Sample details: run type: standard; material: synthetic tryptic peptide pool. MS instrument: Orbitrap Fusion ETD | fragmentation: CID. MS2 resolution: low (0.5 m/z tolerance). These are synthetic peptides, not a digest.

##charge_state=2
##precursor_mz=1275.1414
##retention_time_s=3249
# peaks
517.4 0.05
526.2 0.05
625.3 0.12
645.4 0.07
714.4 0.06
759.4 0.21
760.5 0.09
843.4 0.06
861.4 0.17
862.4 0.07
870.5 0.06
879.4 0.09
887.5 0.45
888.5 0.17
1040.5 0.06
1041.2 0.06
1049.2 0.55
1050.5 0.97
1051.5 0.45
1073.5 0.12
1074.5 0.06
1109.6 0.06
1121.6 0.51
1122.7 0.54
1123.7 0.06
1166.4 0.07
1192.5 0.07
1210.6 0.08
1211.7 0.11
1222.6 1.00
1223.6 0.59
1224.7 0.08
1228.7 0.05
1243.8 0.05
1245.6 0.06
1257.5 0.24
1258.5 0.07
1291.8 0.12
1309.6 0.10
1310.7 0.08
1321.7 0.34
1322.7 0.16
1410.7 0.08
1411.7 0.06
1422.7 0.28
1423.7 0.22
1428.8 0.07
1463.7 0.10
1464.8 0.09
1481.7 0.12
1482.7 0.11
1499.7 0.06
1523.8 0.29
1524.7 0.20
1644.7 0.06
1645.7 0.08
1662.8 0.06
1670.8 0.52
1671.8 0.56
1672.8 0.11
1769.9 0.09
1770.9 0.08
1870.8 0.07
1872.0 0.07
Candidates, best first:
* AFSFPETVFTTVTAYQNQQITR, probability 99%
Modifications: none
Intensity explained: 83%
Backbone bonds with an ion: 15 of 21
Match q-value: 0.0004
Measured neutral mass: 2548.268 Da
Ion assignments:
y10 1222.6
y8 1050.5
y10 iso1 1223.6
y14 iso1 1671.8
y18^2+ 1049.2
y19^2+ 1122.7
y14 1670.8
y9 1121.6
y7 887.5
y8 iso1 1051.5
y11 1321.7
y13 1523.8
y12 1422.7
y12 iso1 1423.7
y6 759.4
y13 iso1 1524.7
b8-H2O 861.4
y7 iso1 888.5
y11 iso1 1322.7
b14-H2O 1481.7
b14-H2O iso1 1482.7
b12-H2O 1309.6
y15 1769.9
b8 879.4
y6 iso1 760.5
b13-H2O 1410.7
b12-H2O iso1 1310.7
y15 iso1 1770.9
b11-H2O 1210.6
b13 1428.8
y16 iso1 1872.0
y16 1870.8
y5 645.4
b10-H2O 1109.6
b15-H2O 1644.7
b14 1499.7
y7-NH3 870.5
b15 1662.8
y4 517.4
b11 1228.7